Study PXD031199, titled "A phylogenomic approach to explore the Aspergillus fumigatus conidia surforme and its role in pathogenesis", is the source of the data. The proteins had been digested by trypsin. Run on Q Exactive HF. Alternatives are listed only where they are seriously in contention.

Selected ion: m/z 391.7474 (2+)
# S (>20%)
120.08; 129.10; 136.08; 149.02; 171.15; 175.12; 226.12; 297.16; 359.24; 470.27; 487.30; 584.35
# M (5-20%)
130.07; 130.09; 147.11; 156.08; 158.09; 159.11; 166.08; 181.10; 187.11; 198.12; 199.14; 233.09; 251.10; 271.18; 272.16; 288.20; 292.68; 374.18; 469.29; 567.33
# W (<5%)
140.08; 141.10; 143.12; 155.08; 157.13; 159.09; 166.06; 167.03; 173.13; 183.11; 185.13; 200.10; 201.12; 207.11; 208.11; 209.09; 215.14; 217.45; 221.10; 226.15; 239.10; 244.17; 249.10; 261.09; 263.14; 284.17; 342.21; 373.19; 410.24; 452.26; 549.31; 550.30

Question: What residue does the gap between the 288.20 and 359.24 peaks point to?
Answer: The two peaks differ by 71.04; this matches alanine (A), residue mass 71.04.

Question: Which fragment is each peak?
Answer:
* 175.12 = y1 +R
* 288.20 = y2 +L
* 359.24 = y3 +A
* 487.30 = y4 +Q
* 584.35 = y5 +P
* 292.68 = y5++
* 342.21 = y6++ +V
* 199.14 = b2 +VV
* 158.09 = y1-NH3
* 271.18 = y2-NH3
* 469.29 = y4-H2O
* 470.27 = y4-NH3
* 567.33 = y5-NH3
* 284.17 = y5-NH3++
* 171.15 = a2
* 157.13 = int(AL-CO)
* 185.13 = int(AL)
* 198.12 = int(PQ-CO)
* 200.10 = int(QA)
* 226.12 = int(PQ)
* 297.16 = int(PQA)
* 410.24 = int(PQAL)

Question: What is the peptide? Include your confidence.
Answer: {"VVPQALR": "firm, 99%"}

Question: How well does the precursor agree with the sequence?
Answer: Expected m/z 391.7478; deviation -1.0 ppm.

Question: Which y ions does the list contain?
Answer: y1, y2, y3, y4, y5 and y6.